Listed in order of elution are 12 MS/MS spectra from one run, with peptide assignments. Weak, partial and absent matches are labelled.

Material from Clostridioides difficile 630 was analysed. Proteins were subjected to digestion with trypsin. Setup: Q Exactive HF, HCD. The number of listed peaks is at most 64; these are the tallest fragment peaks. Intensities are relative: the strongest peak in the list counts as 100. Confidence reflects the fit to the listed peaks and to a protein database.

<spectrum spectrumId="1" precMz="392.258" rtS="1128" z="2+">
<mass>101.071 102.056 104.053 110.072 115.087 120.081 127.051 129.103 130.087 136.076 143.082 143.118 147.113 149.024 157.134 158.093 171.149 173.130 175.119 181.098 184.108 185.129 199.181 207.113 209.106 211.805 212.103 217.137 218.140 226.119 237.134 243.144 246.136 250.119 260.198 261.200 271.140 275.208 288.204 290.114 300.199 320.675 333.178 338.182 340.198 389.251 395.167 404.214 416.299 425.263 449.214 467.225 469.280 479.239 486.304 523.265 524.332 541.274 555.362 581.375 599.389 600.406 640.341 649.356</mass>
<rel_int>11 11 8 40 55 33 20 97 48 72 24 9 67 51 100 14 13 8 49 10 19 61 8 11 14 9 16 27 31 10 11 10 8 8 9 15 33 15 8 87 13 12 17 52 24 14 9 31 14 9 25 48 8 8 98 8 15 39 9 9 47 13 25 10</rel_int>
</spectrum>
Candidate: ALLPNKK
Est. probability: 90%
Bonds covered: 5 of 6
Peaks accounted for: 147.113: y1, 275.208: y2, 389.251: y3, 486.304: y4, 599.389: y5, 300.199: y5²⁺, 185.129: b2, 129.103: y1-H2O, 130.087: y1-NH3, 469.280: y4-NH3, 157.134: a2, 340.198: int PNK

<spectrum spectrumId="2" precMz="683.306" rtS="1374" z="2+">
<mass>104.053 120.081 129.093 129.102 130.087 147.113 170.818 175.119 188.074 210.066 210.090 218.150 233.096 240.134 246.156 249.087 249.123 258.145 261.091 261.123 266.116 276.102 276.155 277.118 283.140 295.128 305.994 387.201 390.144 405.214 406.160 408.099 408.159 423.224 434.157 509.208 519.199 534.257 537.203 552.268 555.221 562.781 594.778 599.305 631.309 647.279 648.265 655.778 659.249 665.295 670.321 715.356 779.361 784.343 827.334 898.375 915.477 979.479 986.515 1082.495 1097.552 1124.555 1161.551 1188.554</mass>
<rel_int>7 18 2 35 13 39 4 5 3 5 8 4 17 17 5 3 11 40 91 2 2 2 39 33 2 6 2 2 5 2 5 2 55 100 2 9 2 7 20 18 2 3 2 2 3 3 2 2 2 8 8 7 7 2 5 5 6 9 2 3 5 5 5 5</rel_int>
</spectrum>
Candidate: unknown

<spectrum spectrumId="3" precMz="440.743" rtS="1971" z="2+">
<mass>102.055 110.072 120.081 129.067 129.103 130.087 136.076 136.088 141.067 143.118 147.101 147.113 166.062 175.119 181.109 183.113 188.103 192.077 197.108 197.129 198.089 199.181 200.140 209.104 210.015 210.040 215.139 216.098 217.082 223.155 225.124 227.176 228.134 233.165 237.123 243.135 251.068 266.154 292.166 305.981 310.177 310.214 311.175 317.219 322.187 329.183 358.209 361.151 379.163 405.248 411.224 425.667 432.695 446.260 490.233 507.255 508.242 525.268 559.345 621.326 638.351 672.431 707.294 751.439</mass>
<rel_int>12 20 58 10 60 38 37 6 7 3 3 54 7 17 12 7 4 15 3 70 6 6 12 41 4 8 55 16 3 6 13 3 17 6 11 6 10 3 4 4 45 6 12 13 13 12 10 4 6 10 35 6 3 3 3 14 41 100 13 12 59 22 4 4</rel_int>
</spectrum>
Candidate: ELINTYK
Est. probability: 98%
Bonds covered: 6 of 6
Peaks accounted for: 147.113: y1, 310.177: y2, 411.224: y3, 525.268: y4, 638.351: y5, 751.439: y6, 243.135: b2, 129.103: y1-H2O, 130.087: y1-NH3, 292.166: y2-H2O, 507.255: y4-H2O, 508.242: y4-NH3, 621.326: y5-NH3, 225.124: b2-H2O, 102.055: a1, 215.139: a2, 188.103: int NT-CO, 198.089: int NT-H2O, 199.181: int LI-CO, 200.140: int IN-CO, 216.098: int NT, 227.176: int LI, 228.134: int IN, 329.183: int INT, 361.151: int NTY-H2O, 379.163: int NTY, 136.076: imm Y
Probably co-isolated: AHILEGLK (2+), giving 209.104: b2, 317.219: y3, 322.187: b3, 446.260: y4, 559.345: y5, 672.431: y6

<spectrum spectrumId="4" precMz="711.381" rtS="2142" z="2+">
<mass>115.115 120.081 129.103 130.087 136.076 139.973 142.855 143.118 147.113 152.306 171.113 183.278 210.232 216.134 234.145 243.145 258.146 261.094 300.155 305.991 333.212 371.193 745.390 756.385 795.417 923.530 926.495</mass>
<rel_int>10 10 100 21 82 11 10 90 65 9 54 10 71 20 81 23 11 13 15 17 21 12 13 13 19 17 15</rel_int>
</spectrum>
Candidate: GIEAQKDALYVSK
Est. probability: 90%
Bonds covered: 8 of 12
Peaks accounted for: 147.113: y1, 234.145: y2, 333.212: y3, 795.417: y7, 171.113: b2, 300.155: b3, 371.193: b4, 926.495: b9, 129.103: y1-H2O, 130.087: y1-NH3, 216.134: y2-H2O, 143.118: a2, 136.076: imm Y

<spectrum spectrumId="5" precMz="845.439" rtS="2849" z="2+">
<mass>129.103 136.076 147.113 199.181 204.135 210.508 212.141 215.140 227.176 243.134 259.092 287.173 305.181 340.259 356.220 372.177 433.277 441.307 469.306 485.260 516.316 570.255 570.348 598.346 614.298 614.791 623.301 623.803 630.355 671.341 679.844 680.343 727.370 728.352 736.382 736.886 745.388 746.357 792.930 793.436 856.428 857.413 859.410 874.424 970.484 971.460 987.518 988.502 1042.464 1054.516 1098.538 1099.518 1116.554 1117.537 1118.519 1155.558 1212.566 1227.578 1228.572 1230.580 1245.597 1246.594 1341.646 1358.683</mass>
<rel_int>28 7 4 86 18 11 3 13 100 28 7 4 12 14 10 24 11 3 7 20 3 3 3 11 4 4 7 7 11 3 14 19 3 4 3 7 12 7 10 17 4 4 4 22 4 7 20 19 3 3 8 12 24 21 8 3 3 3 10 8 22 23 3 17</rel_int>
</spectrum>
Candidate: unidentified

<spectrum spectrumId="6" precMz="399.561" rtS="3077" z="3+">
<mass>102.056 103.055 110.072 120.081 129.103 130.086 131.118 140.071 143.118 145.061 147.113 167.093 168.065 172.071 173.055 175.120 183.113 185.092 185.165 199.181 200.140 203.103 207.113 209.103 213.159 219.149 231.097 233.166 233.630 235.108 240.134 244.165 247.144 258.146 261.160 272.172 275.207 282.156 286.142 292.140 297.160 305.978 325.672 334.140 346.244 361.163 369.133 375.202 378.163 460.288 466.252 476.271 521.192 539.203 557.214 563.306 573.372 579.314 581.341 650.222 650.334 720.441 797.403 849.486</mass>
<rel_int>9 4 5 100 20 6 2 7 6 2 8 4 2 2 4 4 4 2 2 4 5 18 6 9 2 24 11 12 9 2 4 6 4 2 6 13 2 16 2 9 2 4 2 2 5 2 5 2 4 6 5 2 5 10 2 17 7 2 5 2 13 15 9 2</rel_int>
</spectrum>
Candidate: FVTEFLNAKK
Est. probability: 99%
Bonds covered: 8 of 9
Peaks accounted for: 147.113: y1, 275.207: y2, 346.244: y3, 460.288: y4, 573.372: y5, 720.441: y6, 849.486: y7, 247.144: b2, 129.103: y1-H2O, 130.086: y1-NH3, 219.149: a2, 375.202: int FLN, 378.163: int TEF, 102.056: imm E, 120.081: imm F

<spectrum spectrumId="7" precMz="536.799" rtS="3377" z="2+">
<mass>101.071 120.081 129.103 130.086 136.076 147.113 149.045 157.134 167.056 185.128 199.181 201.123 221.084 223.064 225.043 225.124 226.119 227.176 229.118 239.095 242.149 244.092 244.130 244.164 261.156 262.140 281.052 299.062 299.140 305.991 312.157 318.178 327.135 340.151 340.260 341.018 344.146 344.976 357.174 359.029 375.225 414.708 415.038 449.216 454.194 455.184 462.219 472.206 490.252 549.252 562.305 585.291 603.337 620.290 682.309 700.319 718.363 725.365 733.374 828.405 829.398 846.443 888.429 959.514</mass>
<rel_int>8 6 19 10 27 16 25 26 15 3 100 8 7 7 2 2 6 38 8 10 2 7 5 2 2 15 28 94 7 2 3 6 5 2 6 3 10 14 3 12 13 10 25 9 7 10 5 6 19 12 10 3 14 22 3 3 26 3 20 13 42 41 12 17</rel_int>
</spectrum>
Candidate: LLQDIDLDK
Est. probability: 99%
Bonds covered: 8 of 8
Peaks accounted for: 147.113: y1, 262.140: y2, 375.225: y3, 490.252: y4, 603.337: y5, 718.363: y6, 959.514: y8, 227.176: b2, 129.103: y1-H2O, 130.086: y1-NH3, 244.130: y2-H2O, 828.405: y7-H2O, 829.398: y7-NH3, 414.708: y7-H2O²⁺, 199.181: a2, 344.146: int DID, 472.206: int QDID, 101.071: imm Q
Probably co-isolated: AIYYLMGNK (2+), giving 185.128: b2, 261.156: y2, 318.178: y3, 449.216: y4, 562.305: y5, 725.365: y6, 888.429: y7

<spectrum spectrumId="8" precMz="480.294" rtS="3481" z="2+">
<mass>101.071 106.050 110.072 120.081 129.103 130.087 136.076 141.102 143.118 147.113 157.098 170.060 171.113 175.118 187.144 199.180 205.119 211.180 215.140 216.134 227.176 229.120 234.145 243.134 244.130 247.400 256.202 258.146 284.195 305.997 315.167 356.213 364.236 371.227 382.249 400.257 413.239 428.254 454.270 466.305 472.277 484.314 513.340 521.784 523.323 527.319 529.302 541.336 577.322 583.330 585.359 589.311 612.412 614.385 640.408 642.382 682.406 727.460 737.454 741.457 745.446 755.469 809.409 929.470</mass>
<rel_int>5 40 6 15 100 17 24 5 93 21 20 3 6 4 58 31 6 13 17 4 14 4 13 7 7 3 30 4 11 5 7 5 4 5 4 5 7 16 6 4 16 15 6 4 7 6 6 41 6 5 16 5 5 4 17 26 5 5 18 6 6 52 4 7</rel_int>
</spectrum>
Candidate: TLKELIGVS
Est. probability: 70%
Peaks accounted for: 106.050: y1, 205.119: y2, 745.446: y7, 215.140: b2, 472.277: b4, 585.359: b5, 755.469: b7, 244.130: y3-H2O, 454.270: b4-H2O, 737.454: b7-H2O, 187.144: a2, 371.227: int LKE, 413.239: int ELIG, 484.314: int LKEL

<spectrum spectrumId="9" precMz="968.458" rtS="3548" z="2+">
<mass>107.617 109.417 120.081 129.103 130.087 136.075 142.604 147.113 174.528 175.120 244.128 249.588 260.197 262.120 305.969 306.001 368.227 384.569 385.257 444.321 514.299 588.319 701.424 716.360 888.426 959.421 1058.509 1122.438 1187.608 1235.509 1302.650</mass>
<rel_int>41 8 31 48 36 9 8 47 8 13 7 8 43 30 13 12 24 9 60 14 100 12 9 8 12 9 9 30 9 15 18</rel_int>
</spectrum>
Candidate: FNEDKDDEEIQEAILK
Est. probability: 95%
Bonds covered: 8 of 15
Peaks accounted for: 147.113: y1, 260.197: y2, 444.321: y4, 701.424: y6, 1187.608: y10, 1302.650: y11, 262.120: b2, 1122.438: b9, 1235.509: b10, 129.103: y1-H2O, 130.087: y1-NH3, 120.081: imm F

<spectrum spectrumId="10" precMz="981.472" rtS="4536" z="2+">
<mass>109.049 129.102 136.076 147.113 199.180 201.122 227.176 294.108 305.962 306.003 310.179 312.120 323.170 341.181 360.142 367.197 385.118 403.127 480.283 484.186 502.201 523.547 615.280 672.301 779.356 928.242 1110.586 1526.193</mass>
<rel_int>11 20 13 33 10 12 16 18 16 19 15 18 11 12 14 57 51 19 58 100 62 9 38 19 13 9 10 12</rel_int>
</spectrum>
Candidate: no reliable match

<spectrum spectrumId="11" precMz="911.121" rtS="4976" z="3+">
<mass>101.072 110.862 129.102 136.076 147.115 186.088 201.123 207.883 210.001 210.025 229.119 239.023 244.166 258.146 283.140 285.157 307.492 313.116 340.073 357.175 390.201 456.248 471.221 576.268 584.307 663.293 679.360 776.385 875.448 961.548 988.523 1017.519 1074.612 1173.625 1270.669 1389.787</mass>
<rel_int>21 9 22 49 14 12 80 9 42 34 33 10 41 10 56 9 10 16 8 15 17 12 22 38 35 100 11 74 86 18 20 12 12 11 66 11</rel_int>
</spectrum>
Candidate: no reliable match

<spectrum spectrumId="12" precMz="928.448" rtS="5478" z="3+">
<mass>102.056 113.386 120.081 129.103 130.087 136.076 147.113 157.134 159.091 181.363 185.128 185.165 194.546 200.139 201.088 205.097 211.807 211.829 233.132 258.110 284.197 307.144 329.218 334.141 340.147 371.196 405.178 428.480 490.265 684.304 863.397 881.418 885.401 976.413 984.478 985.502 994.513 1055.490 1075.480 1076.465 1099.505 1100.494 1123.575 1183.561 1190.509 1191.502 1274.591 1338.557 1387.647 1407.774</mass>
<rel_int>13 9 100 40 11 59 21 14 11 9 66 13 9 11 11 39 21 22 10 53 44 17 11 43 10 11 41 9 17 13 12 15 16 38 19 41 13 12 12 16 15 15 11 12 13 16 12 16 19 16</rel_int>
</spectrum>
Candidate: unknown